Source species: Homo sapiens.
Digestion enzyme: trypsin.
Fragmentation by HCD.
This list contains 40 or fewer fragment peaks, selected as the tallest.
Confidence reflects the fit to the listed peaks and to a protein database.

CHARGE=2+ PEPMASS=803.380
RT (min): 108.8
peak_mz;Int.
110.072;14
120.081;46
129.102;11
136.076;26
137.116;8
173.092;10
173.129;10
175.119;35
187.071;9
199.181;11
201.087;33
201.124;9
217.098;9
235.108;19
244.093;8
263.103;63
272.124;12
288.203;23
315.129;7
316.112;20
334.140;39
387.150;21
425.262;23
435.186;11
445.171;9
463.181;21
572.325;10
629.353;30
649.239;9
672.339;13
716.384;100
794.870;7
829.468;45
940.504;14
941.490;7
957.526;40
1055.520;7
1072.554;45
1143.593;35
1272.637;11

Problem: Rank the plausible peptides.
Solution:
  FDAEADQISGFHIR, strong

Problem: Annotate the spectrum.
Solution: H immonium at 110.072 | F immonium at 120.081 | AE-CO internal at 173.092 | IS-CO internal at 173.129 | y1 at 175.119 | DA internal at 187.071 | AE internal at 201.087 | IS internal at 201.124 | a2 at 235.108 | DQ internal at 244.093 | b2 at 263.103 | AEA internal at 272.124 | y2 at 288.203 | ADQ internal at 315.129 | DAE internal at 316.112 | b3 at 334.140 | DAEA internal at 387.150 | y3 at 425.262 | a4 at 435.186 | b4-H2O at 445.171 | b4 at 463.181 | y4 at 572.325 | y5 at 629.353 | y12++ at 672.339 | y6 at 716.384 | prec-NH3++ at 794.870 | y7 at 829.468 | y8-NH3 at 940.504 | y8 at 957.526 | y9-NH3 at 1055.520 | y9 at 1072.554 | y10 at 1143.593 | y11 at 1272.637

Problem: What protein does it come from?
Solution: Dual 3',5'-cyclic-AMP and -GMP phosphodiesterase 11A (PDE11A, Q9HCR9), residues 497 to 510.

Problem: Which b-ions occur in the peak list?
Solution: b2, b3 and b4.

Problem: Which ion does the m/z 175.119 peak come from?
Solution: The peak at m/z 175.119 comes from y1, that is, the last residue (R), charge 1+.